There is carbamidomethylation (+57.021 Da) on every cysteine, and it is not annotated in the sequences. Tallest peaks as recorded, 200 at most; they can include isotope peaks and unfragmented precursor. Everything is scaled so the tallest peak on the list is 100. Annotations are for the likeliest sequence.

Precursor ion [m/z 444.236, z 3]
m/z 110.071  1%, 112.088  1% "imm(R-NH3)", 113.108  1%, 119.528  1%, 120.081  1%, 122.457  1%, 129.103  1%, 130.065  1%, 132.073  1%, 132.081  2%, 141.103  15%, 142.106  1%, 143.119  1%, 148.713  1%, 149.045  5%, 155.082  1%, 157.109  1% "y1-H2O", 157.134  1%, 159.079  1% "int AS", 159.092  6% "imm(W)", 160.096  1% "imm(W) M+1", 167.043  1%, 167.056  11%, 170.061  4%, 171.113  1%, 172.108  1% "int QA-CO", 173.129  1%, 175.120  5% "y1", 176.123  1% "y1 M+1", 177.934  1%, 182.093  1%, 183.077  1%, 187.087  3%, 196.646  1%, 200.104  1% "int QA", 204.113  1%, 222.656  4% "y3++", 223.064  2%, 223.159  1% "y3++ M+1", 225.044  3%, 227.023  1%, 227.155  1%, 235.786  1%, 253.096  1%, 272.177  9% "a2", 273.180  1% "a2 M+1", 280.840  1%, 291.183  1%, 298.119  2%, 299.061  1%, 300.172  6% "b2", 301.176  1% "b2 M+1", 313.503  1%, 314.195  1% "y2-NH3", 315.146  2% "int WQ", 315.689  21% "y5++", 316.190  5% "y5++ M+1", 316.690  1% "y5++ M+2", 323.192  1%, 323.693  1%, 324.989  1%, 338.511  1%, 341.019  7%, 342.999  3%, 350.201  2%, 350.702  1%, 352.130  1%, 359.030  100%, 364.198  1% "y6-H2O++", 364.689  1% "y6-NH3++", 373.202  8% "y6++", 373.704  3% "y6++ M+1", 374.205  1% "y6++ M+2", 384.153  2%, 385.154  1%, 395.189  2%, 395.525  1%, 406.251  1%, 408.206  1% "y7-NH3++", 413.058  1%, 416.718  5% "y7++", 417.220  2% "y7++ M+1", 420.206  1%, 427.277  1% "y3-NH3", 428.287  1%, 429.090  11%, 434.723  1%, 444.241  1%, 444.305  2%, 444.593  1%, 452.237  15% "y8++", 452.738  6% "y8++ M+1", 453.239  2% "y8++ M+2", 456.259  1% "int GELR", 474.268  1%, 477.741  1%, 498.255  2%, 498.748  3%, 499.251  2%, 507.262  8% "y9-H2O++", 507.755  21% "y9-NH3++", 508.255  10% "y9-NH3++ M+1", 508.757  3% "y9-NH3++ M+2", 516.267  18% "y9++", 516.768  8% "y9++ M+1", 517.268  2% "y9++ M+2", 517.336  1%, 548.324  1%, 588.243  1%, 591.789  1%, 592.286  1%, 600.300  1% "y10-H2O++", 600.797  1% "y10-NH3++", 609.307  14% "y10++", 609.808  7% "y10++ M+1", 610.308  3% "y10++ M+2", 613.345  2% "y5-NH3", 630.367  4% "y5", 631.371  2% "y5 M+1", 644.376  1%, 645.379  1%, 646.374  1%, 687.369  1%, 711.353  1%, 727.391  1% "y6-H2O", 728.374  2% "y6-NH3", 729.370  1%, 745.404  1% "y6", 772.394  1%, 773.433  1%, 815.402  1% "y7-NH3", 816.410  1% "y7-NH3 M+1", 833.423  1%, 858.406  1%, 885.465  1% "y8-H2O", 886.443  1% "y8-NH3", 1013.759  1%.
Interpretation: IWQASN[Deamidated]GELRR
Confidence: very high
Formula: C57H91N19O18
Monoisotopic mass: 1329.6789 Da
Explained intensity: 51%
Protein: Proteasomal ATPase-associated factor 1 (PAAF1, Q9BRP4)
Species: Homo sapiens

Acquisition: The sample under study is from Homo sapiens. Peptides were generated by digestion with trypsin. Fragmentation was carried out by HCD.